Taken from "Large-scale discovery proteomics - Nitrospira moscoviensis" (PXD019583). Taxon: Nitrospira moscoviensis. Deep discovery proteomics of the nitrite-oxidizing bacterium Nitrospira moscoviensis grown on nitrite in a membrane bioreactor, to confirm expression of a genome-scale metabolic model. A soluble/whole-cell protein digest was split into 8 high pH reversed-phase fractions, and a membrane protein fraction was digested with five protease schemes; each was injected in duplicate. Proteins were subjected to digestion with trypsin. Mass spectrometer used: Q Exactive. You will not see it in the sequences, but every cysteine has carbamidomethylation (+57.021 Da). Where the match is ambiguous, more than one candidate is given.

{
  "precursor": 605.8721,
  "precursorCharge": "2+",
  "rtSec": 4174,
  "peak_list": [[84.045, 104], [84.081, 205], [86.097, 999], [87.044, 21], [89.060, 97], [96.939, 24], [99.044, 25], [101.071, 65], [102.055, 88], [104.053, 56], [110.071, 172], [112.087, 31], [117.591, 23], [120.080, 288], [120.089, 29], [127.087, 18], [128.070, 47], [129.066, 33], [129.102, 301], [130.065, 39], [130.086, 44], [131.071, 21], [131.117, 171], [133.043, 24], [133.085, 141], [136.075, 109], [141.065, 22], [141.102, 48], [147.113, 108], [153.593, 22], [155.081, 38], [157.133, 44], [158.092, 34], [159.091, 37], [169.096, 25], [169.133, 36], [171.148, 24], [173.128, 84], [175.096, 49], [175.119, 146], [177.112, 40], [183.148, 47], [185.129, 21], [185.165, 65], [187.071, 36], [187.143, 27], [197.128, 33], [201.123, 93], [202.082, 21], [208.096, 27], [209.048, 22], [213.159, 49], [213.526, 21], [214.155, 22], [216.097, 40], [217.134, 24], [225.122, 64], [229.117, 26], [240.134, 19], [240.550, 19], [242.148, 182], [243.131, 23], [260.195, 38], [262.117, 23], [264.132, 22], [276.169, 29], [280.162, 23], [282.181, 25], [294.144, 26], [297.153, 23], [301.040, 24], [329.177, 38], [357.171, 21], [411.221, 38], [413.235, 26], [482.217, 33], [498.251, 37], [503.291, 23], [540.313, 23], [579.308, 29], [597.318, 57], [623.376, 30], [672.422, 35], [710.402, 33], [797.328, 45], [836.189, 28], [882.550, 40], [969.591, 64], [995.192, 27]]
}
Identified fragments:
147.11	y1
260.20	y2
672.42	y6
882.55	y8
969.59	y9
242.15	b2
329.18	b3
129.10	y1-H2O
130.09	y1-NH3
225.12	b2-NH3
214.16	a2
282.18	int. PLA
411.22	int. PLAE
413.24	int. LAEV
623.38	int. PLAEVI
84.05	imm(E-H2O)
84.08	imm(K-NH3)
86.10	imm(L/I)
101.07	imm(Q)
102.06	imm(E)
Assignment: LQSPLAEVILK
Assignment confidence: 0.99
Could also be: -
Molecular formula: C56H99N13O16 | Calculated monoisotopic mass: 1209.7333 Da | Mass error: -3.0 ppm | Bond coverage: 5 of 10 | From protein: Uncharacterized protein (NITMOv2_3174, A0A0K2GF39) | Residues: 76-86 | Organism: Nitrospira moscoviensis | Measured neutral mass: 1209.730 Da | Order not shown by the fragments: L1-Q2, P4-L5, A6-I9